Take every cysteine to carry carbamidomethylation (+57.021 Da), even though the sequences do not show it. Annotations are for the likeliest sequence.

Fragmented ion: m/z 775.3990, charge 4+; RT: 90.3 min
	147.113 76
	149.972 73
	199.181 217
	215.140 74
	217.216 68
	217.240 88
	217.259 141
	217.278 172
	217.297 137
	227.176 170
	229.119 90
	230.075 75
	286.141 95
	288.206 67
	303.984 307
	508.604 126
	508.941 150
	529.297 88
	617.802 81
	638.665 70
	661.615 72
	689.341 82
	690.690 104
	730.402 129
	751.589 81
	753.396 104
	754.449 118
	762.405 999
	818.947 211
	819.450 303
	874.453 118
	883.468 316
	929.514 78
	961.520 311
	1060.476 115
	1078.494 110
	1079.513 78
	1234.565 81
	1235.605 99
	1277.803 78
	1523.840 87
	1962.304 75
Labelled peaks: y1+ (147.11) | a2+ (199.18) | b2+ (227.18) | EV internal (229.12) | EVG internal (286.14) | y13+++ (508.60) | y13+++ isotope (508.94) | y5+ (529.30) | y13-CH4SO++ (730.40) | y13-H2O++ (753.40) | y7+ (754.45) | y13++ (762.41) | y14++ (818.95) | y14++ isotope (819.45) | y15-H2O++ (874.45) | y15++ (883.47) | y17-CH4SO++ (929.51) | y17++ (961.52) | b11-H2O+ (1060.48) | b11+ (1078.49) | b13+ (1234.57)
Match: LIVGGMM(ox)GSSEVGVELPFQLM(ox)HPKPDAVK (0.45); or LIVGGM(ox)MGSSEVGVELPFQLM(ox)HPKPDAVK (0.45)
Same sequence; the site is what is uncertain.

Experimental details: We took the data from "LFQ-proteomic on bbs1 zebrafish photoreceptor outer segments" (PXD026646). Organism(s): Danio rerio. Study of the role of Bbs1/BBSome in zebrafish photoreceptor outer segment protein composition. Outer segments were mechanically isolated and sucrose-gradient enriched from adult (5 month) zygotic bbs1 mutants and wild-type sibling controls (4 pooled samples each) and analysed by label-free quantitative proteomics. Experimental condition: material: photoreceptor outer segments (retina); genotype: bbs1 knockout; time: adult, 5 months; extract: sucrose gradient enriched outer segments. The protease here was trypsin. Mass spectrometer Q Exactive HF, fragmentation HCD.